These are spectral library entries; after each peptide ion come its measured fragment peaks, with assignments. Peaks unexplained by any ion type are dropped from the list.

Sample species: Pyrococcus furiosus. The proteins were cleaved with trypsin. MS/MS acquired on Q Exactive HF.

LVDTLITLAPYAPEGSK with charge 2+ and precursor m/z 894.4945
185.166	218	a(2)
213.159	136	b(2)
215.139	114	int. TL
217.082	74	int. DT
291.164	63	y(3)
312.155	253	int. DTL-H2O
330.165	105	int. DTL
332.161	146	int. APY
411.224	135	b(4)-H2O
429.231	97	b(4)
443.248	94	int. DTLI
499.250	74	y(5)-H2O
517.261	999	y(5)
588.297	189	y(6)
848.411	586	y(8)
919.448	240	y(9)
1133.573	63	y(11)
1246.674	76	y(12)
Confidence: secure

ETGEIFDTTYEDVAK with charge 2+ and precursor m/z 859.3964
129.103	506	y(1)-H2O
147.113	259	y(1)
203.102	198	a(2)
218.151	243	y(2)
270.107	255	b(3)-H2O
317.224	227	y(3)
399.151	999	b(4)-H2O
417.168	285	b(4)
432.247	306	y(4)
926.442	308	y(8)
1188.537	322	y(10)
Confidence: secure

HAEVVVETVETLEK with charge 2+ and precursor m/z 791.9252
110.072	999	imm(H)
129.102	170	y(1)-H2O
130.086	133	y(1)-NH3
147.112	209	y(1)
181.108	452	a(2)
209.103	982	b(2)
258.145	179	y(2)-H2O
276.155	111	y(2)
320.136	381	b(3)-H2O
338.145	298	b(3)
389.239	50	y(3)
437.215	284	b(4)
473.751	76	b(9)-H2O(2+)
490.286	203	y(4)
536.281	282	b(5)
635.356	89	b(6)
764.392	299	b(7)
847.427	57	b(8)-H2O
865.439	79	b(8)
1146.625	55	y(10)
Confidence: probable